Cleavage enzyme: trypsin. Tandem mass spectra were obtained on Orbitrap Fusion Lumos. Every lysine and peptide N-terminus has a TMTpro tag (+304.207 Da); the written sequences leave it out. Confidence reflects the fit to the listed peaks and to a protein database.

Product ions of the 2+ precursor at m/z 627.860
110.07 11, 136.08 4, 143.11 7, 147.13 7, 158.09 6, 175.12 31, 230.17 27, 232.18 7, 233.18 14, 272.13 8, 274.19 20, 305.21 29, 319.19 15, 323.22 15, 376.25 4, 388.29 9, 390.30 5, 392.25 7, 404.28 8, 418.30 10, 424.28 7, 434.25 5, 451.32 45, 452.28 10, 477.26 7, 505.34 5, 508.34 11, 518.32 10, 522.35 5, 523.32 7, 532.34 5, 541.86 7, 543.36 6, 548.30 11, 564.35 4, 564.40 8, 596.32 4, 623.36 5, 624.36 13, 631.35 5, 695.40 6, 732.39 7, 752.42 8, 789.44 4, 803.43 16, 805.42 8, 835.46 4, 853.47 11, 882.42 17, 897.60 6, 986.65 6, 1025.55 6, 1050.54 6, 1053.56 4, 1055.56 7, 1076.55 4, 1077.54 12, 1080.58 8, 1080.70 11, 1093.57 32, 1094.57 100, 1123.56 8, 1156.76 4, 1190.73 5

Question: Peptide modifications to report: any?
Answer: No, none.

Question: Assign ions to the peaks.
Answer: y1 at 175.12, y6 at 631.35, y7 at 732.39, y8 at 803.43, b1 at 452.28, b2 at 523.32, b3 at 624.36, b4 at 695.40, b5 at 752.42, b6 at 853.47, y1-NH3 at 158.09, y2-NH3 at 272.13, b6-H2O at 835.46, a1 at 424.28, intact tag at 305.21

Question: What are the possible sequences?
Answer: FATAGTLNR
Confidence in the match: 0.99
Other contenders: nothing close

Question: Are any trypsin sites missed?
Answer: None were missed.

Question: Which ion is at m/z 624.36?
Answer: m/z: 624.36 | Ion: b3 | Description: the first 3 residues (FAT), charge 1+

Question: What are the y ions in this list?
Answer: y1, y6, y7 and y8.

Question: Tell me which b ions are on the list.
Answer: b1, b2, b3, b4, b5 and b6.